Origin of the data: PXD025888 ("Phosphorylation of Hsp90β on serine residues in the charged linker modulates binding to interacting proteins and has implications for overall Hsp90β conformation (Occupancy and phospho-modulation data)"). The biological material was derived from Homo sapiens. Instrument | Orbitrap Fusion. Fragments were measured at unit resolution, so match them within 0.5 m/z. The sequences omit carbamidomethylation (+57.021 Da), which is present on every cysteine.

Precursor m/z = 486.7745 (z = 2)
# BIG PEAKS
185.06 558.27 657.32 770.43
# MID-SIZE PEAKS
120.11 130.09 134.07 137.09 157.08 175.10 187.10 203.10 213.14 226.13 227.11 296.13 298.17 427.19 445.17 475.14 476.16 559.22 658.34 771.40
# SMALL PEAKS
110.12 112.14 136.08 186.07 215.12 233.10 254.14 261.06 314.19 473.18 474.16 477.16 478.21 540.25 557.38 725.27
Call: TTLVIMER[+10.0083]
Confidence: 99%
Could also be: -
Intensity explained: 67%
Bonds covered: 6 of 7
Neutral mass: 971.534 Da
Labelled peaks: 185.06 is y(1) +R[+10.0083] | 314.19 is y(2) +E | 445.17 is y(3) +M | 558.27 is y(4) +I | 657.32 is y(5) +V | 770.43 is y(6) +L | 203.10 is b(2) +TT | 296.13 is y(2)-H2O | 540.25 is y(4)-H2O | 298.17 is b(3)-H2O | 175.10 is a(2) | 427.19 is y(3)-H2O or y(7)-H2O^2 | 559.22 is y(4)+i | 658.34 is y(5)+i | 771.40 is y(6)+i